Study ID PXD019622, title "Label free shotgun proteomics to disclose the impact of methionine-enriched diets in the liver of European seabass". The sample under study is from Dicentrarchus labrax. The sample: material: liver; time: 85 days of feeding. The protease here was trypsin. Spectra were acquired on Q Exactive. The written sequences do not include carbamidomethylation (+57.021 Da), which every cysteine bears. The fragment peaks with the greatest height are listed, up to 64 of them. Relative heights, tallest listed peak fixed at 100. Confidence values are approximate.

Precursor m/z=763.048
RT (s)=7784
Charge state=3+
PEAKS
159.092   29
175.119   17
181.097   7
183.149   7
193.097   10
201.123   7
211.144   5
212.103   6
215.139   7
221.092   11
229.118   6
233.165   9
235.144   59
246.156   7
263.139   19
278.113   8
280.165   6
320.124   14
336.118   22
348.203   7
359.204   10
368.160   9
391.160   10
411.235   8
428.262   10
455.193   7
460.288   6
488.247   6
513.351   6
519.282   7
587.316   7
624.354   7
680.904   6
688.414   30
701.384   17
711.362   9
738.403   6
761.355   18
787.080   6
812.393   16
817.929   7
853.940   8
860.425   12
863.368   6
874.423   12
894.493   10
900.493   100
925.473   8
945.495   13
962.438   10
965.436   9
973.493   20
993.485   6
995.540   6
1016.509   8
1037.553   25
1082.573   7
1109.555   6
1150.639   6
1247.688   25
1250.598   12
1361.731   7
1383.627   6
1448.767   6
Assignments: imm(W) 159.092; y_1 175.119; int(PL-CO) 183.149; int(YG-CO) 193.097; int(DI-CO) 201.123; int(PL) 211.144; int(NP) 212.103; int(YG) 221.092; int(DI) 229.118; a_2 235.144; b_2 263.139; int(GDF) 320.124; int(YGD) 336.118; int(PLH) 348.203; int(GDFA) 391.160; y_4-NH3 411.235; y_4 428.262; y_9++ 519.282; y_11++ 624.354; y_6 688.414; y_14++ 817.929; y_8 900.493; y_9 1037.553; y_10 1150.639; y_11 1247.688; y_12 1361.731; y_13 1448.767
Match: VYGDFAWSNPLHPDIFPGVR [firm]
PTMs: none | Formula: C109H151N27O28 | Theoretical neutral mass: 2286.1222 Da | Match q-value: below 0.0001 | Organism: Dicentrarchus labrax | Measured neutral mass: 2286.122 Da | Order not shown by the fragments: V1-Y2, G3-A6, P13-D14, I15-F16, P17-V19